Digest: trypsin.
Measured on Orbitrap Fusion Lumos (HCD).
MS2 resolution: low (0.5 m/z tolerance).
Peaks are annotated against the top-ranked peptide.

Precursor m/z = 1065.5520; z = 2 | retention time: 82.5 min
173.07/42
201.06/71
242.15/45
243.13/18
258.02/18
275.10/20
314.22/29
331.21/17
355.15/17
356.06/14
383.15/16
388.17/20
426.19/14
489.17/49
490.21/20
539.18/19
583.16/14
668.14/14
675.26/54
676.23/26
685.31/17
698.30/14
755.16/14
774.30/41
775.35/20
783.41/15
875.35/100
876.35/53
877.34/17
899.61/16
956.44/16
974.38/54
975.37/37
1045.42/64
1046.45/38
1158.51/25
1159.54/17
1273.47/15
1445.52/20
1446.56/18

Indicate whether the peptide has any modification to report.
Yes, namely carbamidomethylation on E15.

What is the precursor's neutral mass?
Neutral mass: 2129.089 Da; formula: (m/z − 1.00728) × 2.

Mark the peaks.
a2 = 173.07, b2 = 201.06, y2-17 = 258.02, y2 = 275.10, b3 = 314.22, y3 = 388.17, y4 = 489.17, y4 M+1 = 490.21, b5-17 = 539.18, b6-17 = 668.14, y5 = 675.26, y5 M+1 = 676.23, b6 = 685.31, y6 = 774.30, y6 M+1 = 775.35, y7 = 875.35, y7 M+1 = 876.35, y8-18 or y17-18^2+ = 956.44, y8 = 974.38, y8 M+1 = 975.37, y9 = 1045.42, y9 M+1 = 1046.45, y10 = 1158.51, y10 M+1 = 1159.54, y11 = 1273.47, y13 = 1445.52, y13 M+1 = 1446.56

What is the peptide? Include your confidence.
SLLQNEGDDLAVTVE(cam)TLQK, 90%

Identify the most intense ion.
m/z 875.35 is identified as y7, representing the last 7 residues (TVETLQK), charge 1+.

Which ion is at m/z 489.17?
m/z 489.17 represents y4, namely the last 4 residues (TLQK), charge 1+.

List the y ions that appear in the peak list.
y2, y3, y4, y5, y6, y7, y8, y9, y10, y11 and y13.

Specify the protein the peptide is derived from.
Myosin heavy chain (A0A913XA98), residues 1208 to 1226 (other genes whose proteins hold it: 1).